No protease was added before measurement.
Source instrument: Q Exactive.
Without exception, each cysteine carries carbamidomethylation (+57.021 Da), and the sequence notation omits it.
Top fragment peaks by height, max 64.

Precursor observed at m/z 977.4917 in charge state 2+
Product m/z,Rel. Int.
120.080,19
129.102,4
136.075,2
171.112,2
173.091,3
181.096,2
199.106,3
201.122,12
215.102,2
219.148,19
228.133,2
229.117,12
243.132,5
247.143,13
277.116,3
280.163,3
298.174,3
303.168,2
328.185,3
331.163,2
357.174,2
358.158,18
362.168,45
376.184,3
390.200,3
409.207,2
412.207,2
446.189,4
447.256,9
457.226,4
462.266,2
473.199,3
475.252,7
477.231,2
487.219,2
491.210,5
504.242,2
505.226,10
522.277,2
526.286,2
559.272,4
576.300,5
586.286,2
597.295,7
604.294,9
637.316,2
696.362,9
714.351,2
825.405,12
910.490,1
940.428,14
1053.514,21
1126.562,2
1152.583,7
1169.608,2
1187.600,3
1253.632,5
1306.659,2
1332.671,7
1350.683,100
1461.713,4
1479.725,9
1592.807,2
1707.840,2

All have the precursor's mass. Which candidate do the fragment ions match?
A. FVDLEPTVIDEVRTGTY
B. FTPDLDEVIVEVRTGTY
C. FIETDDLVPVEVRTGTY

The answer is A, FVDLEPTVIDEVRTGTY.

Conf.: confident
Fragment assignments: 597.295 (y5) | 696.362 (y6) | 825.405 (y7) | 940.428 (y8) | 1053.514 (y9) | 1152.583 (y10) | 1253.632 (y11) | 1350.683 (y12) | 1479.725 (y13) | 1592.807 (y14) | 1707.840 (y15) | 247.143 (b2) | 362.168 (b3) | 475.252 (b4) | 604.294 (b5) | 1332.671 (y12-H2O) | 1461.713 (y13-H2O) | 586.286 (b5-H2O) | 219.148 (a2) | 447.256 (a4) | 576.300 (a5) | 171.112 (PT-CO internal) | 181.096 (PT-H2O internal) | 199.106 (PT internal) | 201.122 (TV internal) | 215.102 (VD internal) | 229.117 (DL internal) | 243.132 (LE internal) | 280.163 (PTV-H2O internal) | 298.174 (PTV internal) | 328.185 (VDL internal) | 358.158 (DLE internal) | 457.226 (VDLE internal) | 526.286 (PTVID internal) | 120.080 (Imm-F) | 136.075 (Imm-Y)